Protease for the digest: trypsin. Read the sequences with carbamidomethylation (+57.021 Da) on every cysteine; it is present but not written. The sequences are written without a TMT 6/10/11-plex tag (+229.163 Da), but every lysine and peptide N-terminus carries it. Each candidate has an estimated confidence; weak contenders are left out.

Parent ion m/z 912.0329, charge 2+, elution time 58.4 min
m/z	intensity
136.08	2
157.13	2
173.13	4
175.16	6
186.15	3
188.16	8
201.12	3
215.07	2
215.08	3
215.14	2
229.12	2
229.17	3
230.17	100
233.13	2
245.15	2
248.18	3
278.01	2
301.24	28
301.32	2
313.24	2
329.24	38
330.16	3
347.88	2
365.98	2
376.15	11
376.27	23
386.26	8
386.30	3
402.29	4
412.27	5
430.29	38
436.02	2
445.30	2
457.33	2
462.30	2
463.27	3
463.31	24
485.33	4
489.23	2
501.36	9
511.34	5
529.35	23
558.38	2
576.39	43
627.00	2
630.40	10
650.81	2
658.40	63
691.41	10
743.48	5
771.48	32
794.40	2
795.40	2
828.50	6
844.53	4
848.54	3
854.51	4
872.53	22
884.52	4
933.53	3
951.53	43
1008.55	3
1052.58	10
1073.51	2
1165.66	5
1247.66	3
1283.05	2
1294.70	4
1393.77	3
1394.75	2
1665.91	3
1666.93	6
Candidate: VTVELTPYDLSK 99%
Calculated monoisotopic mass: 1822.0494 Da; Precursor mass error: +1.0 ppm; Intensity explained: 84%
Peak labels: Imm-Y 136.08, internal-TV-CO 173.13, internal-TV 201.12, internal-LT 215.14, internal-VE 229.12, intact tag 230.17, a1 301.24, b1 329.24, internal-TVE 330.16, internal-PYD 376.15, y1 376.27, a2 402.29, b2-H2O 412.27, b2 430.29, y2-H2O 445.30, y2 463.31, internal-PYDL 489.23, a3 501.36, b3-H2O 511.34, b3 529.35, y3-H2O 558.38, y3 576.39, a4 630.40, b4 658.40, y4 691.41, a5 743.48, b5 771.48, a6 844.53, b6 872.53, y6 951.53, y7 1052.58, y8 1165.66, b9 1247.66, y9 1294.70, y10 1393.77